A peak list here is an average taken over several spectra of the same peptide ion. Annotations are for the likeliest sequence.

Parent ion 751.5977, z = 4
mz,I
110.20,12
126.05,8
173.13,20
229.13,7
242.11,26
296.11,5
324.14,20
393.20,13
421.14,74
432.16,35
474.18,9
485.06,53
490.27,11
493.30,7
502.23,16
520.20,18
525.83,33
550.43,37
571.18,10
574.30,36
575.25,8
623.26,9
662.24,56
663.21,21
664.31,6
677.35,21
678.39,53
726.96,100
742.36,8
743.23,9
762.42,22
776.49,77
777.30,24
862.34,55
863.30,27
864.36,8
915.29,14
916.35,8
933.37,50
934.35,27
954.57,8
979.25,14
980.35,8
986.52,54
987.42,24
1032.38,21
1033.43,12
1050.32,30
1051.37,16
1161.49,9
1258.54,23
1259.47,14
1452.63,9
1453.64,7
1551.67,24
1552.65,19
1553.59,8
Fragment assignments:
110.20,H immonium
229.13,y2-NH3
432.16,y3
485.06,b13 3+
490.27,b8 2+
525.83,b9 2+
550.43,b15 3+
571.18,b4
574.30,b10 2+
662.24,y5
663.21,y5 iso1
678.39,y12 2+
726.96,y13 2+ or b13 2+
742.36,y21 3+ or b21-H2O 3+
743.23,y6-H2O
776.49,y14 2+ or b14 2+
862.34,y7
863.30,y7 iso1
915.29,y8-H2O
933.37,y8
934.35,y8 iso1
979.25,b8
980.35,b8 iso1
986.52,b18 2+
1032.38,y9
1033.43,y9 iso1
1050.32,b9
1051.37,b9 iso1
1161.49,y10
1258.54,y11
1259.47,y11 iso1
1452.63,y13 or b13
1551.67,y14 or b14
Proposed sequence: [Acetyl]-M[Oxidation]EHDAHAEAPPHAVPPPEVATVDDWAR 99%
Calculated monoisotopic mass: 3002.3617 Da; Share of listed intensity explained: 71%

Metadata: The sample material stems from Zea mays. Fragmentation used: HCD. The fragment scans are low resolution (about ±0.5 m/z).